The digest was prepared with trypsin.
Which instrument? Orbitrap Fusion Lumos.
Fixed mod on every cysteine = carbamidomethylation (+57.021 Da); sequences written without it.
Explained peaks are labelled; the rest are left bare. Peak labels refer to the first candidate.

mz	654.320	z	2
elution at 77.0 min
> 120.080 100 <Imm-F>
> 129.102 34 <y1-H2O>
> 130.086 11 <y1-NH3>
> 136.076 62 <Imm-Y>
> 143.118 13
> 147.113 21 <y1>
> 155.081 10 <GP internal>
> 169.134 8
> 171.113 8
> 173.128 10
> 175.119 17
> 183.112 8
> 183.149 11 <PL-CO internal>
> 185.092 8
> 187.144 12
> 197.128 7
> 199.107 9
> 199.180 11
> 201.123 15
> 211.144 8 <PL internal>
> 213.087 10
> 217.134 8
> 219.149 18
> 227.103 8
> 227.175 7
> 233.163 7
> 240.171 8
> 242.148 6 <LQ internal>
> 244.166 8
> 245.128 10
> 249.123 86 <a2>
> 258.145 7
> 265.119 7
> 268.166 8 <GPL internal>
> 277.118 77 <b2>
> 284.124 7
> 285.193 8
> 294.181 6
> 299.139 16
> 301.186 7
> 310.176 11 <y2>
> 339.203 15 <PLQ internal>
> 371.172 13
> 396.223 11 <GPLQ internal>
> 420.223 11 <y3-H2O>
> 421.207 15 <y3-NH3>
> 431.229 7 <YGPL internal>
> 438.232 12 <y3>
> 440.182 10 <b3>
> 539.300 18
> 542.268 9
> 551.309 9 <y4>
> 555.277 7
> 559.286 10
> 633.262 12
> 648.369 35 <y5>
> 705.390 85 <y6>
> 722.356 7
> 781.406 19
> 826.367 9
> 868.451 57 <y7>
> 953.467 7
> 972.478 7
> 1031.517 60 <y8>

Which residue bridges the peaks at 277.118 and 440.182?
Spacing 163.064 -> tyrosine (Y), residue mass 163.063.

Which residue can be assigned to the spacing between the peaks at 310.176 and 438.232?
The separation is 128.056, consistent with glutamine (Q) at residue mass 128.059.

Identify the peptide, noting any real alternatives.
FEYYGPLQYK
Posterior probability: 0.99
Close rivals: none in contention

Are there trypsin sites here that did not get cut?
None.